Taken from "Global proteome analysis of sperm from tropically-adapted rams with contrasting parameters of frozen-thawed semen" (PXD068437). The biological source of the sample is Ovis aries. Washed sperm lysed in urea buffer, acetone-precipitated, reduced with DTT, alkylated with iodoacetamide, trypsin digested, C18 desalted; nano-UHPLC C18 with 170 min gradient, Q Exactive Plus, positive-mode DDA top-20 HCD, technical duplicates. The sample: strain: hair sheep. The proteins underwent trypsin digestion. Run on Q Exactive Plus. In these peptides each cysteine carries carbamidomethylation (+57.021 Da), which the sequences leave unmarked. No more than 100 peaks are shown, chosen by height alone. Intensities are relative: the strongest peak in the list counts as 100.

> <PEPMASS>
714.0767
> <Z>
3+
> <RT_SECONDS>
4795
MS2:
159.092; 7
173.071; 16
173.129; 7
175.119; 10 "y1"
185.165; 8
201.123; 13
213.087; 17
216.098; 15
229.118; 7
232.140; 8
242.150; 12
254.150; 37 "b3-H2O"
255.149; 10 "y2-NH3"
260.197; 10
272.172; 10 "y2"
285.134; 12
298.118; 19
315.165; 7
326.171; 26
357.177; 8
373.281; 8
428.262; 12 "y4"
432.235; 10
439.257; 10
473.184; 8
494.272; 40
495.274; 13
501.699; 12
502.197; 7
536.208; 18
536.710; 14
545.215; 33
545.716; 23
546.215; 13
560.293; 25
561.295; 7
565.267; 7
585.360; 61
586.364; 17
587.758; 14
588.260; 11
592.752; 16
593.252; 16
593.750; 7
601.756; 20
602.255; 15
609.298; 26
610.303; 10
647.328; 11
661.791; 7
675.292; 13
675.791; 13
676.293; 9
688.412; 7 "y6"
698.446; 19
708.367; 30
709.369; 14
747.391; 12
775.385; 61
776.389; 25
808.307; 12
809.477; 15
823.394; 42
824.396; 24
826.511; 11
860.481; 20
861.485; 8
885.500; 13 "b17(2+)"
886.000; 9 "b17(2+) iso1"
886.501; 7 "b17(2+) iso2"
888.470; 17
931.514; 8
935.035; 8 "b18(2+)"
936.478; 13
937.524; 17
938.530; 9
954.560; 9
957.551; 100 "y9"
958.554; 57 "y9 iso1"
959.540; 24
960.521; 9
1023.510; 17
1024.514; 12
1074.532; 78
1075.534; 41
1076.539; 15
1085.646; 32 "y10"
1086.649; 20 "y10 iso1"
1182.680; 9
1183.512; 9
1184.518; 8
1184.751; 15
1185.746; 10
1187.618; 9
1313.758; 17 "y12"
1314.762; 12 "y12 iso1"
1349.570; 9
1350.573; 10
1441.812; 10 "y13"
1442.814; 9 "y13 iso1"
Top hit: GTLVNTLQEVKPTAFLGVPR [confident]
Error: +1.4 ppm
Share of listed intensity explained: 22%
Bond coverage: 9 of 19
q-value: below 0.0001
Neutral mass: 2139.208 Da
Order not fixed by the main ion series: G1-L7, E9-V10, P12-A14, F15-L16